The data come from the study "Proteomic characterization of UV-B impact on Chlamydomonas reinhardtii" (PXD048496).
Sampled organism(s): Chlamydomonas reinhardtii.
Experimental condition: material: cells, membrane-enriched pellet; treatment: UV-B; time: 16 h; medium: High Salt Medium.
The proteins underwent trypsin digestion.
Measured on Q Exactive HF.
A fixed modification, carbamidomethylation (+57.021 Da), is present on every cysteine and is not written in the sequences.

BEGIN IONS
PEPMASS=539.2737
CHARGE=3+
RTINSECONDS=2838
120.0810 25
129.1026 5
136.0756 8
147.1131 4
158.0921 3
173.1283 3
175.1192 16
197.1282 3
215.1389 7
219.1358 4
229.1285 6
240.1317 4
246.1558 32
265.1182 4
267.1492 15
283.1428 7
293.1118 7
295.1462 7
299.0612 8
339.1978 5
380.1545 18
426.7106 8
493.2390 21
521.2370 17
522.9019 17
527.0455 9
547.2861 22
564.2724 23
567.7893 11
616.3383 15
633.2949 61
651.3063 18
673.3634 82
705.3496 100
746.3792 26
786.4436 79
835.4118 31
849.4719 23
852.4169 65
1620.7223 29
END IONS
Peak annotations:
175.1192: y1 +R
547.2861: y4 +EKD
705.3496: y6 +GT
852.4169: y7 +F
426.7106: y7++
380.1545: b3 +(+42.01)-AEH
493.2390: b4 +L
564.2724: b5 +A
651.3063: b6 +S
158.0921: y1-NH3
633.2949: b6-H2O
746.3792: b7-H2O
120.0810: imm(F)
Possible peptides:
- (+42.01)-AEHLASIFGTEKDR [almost certain]
Modified residues: acetylation on the N-terminus
Calculated mass: 1614.8002 Da
Share of listed intensity explained: 48%
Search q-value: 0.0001
Organism: Chlamydomonas reinhardtii